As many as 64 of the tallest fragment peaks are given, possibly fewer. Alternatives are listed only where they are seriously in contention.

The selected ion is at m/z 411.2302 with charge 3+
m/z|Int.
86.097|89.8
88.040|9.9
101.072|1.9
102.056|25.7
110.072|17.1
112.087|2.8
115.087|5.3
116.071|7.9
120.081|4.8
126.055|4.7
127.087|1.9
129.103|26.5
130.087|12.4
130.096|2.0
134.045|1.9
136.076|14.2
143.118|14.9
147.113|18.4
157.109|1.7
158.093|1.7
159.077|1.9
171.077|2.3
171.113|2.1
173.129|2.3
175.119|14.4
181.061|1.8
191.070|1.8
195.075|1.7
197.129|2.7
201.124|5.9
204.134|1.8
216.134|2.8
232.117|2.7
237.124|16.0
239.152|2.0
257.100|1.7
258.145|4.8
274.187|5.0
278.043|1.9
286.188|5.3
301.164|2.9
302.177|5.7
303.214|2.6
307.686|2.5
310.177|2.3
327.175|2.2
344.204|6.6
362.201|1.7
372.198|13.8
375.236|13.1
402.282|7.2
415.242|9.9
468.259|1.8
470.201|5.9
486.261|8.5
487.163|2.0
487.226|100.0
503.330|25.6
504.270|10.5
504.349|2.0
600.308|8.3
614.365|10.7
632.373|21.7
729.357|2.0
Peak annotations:
86.097,imm. L/I
88.040,imm. D
102.056,imm. E
112.087,imm. R-NH3
129.103,y1-H2O+
130.087,y1-NH3+
147.113,y1+
173.129,TV-CO internal
201.124,TV internal
286.188,y2-NH3+
301.164,b3+
303.214,y2+
307.686,y5-H2O++
344.204,a4+
372.198,b4+
402.282,y3+
470.201,b5-NH3+
486.261,y9-NH3++
487.226,b5+
503.330,y4+
600.308,b6+
614.365,y5-H2O+
632.373,y5+
729.357,b7+
Putative peptide: RSGADIETVRK (high)
Mods: none
Formula: C50H90N18O18
Precursor error: +0.6 ppm
Bonds covered: 8 of 10
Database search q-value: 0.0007
Observed mass: 1230.669 Da

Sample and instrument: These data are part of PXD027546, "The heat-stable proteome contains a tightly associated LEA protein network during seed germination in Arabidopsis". The sample material stems from Arabidopsis thaliana. Conditions of this sample: strain: Col-0; genotype: wild type; extract: heat-stable protein fraction. Enzyme used for proteolysis: trypsin. Fragmentation by HCD; spectra measured on Q Exactive HF.